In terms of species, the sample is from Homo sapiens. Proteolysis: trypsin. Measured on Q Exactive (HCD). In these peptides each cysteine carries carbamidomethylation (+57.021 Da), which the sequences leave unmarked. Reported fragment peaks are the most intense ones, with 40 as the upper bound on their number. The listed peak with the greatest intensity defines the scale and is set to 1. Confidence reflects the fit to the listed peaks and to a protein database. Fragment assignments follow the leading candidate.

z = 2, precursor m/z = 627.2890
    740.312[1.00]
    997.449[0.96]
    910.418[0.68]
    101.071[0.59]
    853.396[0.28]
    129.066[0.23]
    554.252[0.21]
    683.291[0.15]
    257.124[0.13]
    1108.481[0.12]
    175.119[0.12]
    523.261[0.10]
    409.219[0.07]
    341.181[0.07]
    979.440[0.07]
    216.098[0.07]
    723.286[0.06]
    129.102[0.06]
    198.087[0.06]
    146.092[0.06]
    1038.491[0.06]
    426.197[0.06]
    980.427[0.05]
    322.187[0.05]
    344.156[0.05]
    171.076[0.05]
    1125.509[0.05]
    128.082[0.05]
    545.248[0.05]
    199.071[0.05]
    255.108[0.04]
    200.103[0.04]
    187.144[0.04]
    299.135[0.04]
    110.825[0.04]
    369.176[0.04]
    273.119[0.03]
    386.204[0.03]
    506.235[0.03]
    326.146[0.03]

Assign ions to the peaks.
y1 +R at 175.119 | y2 +F at 322.187 | y3 +S at 409.219 | y4 +N at 523.261 | y5 +C at 683.291 | y6 +G at 740.312 | y7 +L at 853.396 | y8 +G at 910.418 | y9 +S at 997.449 | y10 +Q at 1125.509 | b2 +GA at 129.066 | b3 +Q at 257.124 | b4 +S at 344.156 | y4-17 at 506.235 | y6-17 at 723.286 | y9-18 at 979.440 | y9-17 at 980.427 | y10-17 at 1108.481 | b4-18 at 326.146 | b7-17 at 554.252 | a2 at 101.071 | internal QS-18 at 198.087 | internal AQ at 200.103 | internal QS at 216.098 | internal QSG-18 at 255.108 | internal QSG at 273.119 | internal QSGL at 386.204

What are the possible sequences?
1) GAQSGLGCNSFR, probability 99%